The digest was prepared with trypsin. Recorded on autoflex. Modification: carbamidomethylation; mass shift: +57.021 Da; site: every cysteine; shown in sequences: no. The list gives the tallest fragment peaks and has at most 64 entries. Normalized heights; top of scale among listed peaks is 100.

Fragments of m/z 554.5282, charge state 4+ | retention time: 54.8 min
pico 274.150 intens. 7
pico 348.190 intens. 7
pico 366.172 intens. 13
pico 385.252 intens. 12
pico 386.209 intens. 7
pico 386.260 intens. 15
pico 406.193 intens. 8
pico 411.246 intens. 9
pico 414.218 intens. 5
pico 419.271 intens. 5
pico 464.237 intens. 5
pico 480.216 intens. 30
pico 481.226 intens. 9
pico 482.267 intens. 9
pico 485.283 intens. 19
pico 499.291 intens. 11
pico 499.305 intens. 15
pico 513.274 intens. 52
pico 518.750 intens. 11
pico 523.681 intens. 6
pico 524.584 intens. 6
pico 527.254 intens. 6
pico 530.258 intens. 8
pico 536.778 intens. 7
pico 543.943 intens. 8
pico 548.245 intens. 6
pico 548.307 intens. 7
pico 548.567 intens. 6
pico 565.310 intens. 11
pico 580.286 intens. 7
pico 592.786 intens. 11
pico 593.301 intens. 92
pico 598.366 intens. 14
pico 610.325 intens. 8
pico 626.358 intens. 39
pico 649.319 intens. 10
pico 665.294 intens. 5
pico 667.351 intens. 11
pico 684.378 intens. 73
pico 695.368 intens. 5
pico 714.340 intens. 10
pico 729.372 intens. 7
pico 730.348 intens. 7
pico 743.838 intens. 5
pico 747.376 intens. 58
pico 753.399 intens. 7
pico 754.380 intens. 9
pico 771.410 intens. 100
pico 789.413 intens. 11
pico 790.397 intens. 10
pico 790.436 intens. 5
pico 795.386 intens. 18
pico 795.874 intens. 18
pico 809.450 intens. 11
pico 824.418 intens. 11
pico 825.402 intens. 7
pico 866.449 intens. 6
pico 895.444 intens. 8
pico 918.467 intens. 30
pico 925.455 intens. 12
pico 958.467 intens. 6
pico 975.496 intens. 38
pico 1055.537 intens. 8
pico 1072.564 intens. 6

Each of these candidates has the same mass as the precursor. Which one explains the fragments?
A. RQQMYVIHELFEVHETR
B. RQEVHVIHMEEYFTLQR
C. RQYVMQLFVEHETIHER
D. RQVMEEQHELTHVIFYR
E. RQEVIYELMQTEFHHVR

The answer is E.

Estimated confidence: very strong
Fragment ions: 348.190 -> y5++; 386.209 -> a3+; 411.246 -> y3+; 485.283 -> a4+; 513.274 -> b4+; 518.750 -> y8-NH3++; 548.307 -> y4+; 592.786 -> y9++; 598.366 -> a5+; 626.358 -> b5+; 649.319 -> y10++; 695.368 -> y5+; 771.410 -> b6-H2O+; 789.413 -> b6+; 795.386 -> y12++; 824.418 -> y6+; 825.402 -> b13-H2O++; 918.467 -> b7+; 925.455 -> y7+